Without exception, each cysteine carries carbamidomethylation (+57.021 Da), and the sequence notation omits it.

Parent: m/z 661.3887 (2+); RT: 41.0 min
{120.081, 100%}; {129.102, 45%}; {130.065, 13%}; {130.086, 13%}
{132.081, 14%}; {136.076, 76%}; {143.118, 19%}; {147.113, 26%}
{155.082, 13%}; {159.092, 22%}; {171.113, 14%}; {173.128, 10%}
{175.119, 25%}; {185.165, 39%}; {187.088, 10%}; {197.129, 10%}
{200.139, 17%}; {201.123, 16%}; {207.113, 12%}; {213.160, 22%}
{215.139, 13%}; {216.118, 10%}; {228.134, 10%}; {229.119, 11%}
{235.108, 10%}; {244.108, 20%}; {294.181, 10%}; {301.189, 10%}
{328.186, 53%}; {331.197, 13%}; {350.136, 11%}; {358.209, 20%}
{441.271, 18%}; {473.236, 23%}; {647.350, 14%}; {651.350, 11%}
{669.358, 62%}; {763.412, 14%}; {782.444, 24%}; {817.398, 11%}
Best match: LVDLVIPVN[Deamidated]GPGK 0.99
Calculated monoisotopic mass: 1320.7653 Da | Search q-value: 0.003 | Residues whose order the peaks leave open: L1-V2, P7-V8, P11-G12
Peak assignments:
{120.081, 100%} = ?; {129.102, 45%} = y1-H2O; {130.065, 13%} = ?; {130.086, 13%} = y1-NH3
{132.081, 14%} = ?; {136.076, 76%} = ?; {143.118, 19%} = ?; {147.113, 26%} = y1
{155.082, 13%} = ?; {159.092, 22%} = ?; {171.113, 14%} = ?; {173.128, 10%} = ?
{175.119, 25%} = ?; {185.165, 39%} = a2; {187.088, 10%} = ?; {197.129, 10%} = ?
{200.139, 17%} = ?; {201.123, 16%} = ?; {207.113, 12%} = ?; {213.160, 22%} = b2
{215.139, 13%} = ?; {216.118, 10%} = ?; {228.134, 10%} = ?; {229.119, 11%} = ?
{235.108, 10%} = ?; {244.108, 20%} = ?; {294.181, 10%} = ?; {301.189, 10%} = y3
{328.186, 53%} = b3; {331.197, 13%} = ?; {350.136, 11%} = ?; {358.209, 20%} = y4
{441.271, 18%} = b4; {473.236, 23%} = y5; {647.350, 14%} = ?; {651.350, 11%} = ?
{669.358, 62%} = y7; {763.412, 14%} = ?; {782.444, 24%} = y8; {817.398, 11%} = ?

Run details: The digesting enzyme was trypsin. Fragmentation: HCD; instrument: Q Exactive HF.